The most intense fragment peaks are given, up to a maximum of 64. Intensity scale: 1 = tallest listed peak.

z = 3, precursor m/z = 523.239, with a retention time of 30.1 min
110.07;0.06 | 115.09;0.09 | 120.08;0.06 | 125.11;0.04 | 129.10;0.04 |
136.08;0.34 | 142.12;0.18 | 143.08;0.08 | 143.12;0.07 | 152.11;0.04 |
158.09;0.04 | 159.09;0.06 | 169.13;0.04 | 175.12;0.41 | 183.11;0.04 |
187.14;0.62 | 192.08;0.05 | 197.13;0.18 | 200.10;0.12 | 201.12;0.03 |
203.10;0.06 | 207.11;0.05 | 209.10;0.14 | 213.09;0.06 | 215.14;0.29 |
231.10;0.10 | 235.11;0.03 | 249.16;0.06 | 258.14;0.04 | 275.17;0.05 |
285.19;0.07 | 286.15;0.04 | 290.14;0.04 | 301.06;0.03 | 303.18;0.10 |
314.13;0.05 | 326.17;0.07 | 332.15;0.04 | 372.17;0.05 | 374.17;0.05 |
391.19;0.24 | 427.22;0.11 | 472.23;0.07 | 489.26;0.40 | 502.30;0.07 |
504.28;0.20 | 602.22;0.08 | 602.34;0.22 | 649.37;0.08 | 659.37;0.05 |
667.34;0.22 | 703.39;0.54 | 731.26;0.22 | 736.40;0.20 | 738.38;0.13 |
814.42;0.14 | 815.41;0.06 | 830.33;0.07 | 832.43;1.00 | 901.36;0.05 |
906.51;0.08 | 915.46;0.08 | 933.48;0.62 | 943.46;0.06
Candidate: AHYDDEVAYITDR (99%)
Formula: C68H98N18O25 | Explained intensity: 26% | Backbone bonds with an ion: 10 of 12 | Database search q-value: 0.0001 | Measured neutral mass: 1566.695 Da | Residues whose order the peaks leave open: A1-H2
Peak annotations:
110.07;0.06 imm H | 115.09;0.09 ? | 120.08;0.06 ? | 125.11;0.04 ? | 129.10;0.04 ? |
136.08;0.34 imm Y | 142.12;0.18 ? | 143.08;0.08 ? | 143.12;0.07 ? | 152.11;0.04 ? |
158.09;0.04 y1-NH3 | 159.09;0.06 ? | 169.13;0.04 ? | 175.12;0.41 y1 | 183.11;0.04 ? |
187.14;0.62 ? | 192.08;0.05 ? | 197.13;0.18 ? | 200.10;0.12 ? | 201.12;0.03 ? |
203.10;0.06 ? | 207.11;0.05 ? | 209.10;0.14 b2 | 213.09;0.06 ? | 215.14;0.29 ? |
231.10;0.10 ? | 235.11;0.03 ? | 249.16;0.06 ? | 258.14;0.04 ? | 275.17;0.05 ? |
285.19;0.07 ? | 286.15;0.04 ? | 290.14;0.04 y2 | 301.06;0.03 ? | 303.18;0.10 ? |
314.13;0.05 ? | 326.17;0.07 ? | 332.15;0.04 ? | 372.17;0.05 b3 | 374.17;0.05 y3-NH3 |
391.19;0.24 y3 | 427.22;0.11 ? | 472.23;0.07 ? | 489.26;0.40 ? | 502.30;0.07 ? |
504.28;0.20 y4 | 602.22;0.08 b5 | 602.34;0.22 ? | 649.37;0.08 ? | 659.37;0.05 ? |
667.34;0.22 y5 | 703.39;0.54 ? | 731.26;0.22 b6 | 736.40;0.20 ? | 738.38;0.13 y6 |
814.42;0.14 ? | 815.41;0.06 ? | 830.33;0.07 b7 | 832.43;1.00 ? | 901.36;0.05 b8 |
906.51;0.08 ? | 915.46;0.08 ? | 933.48;0.62 ? | 943.46;0.06 ?

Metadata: The protease used was trypsin. Run on Q Exactive, fragmented with HCD.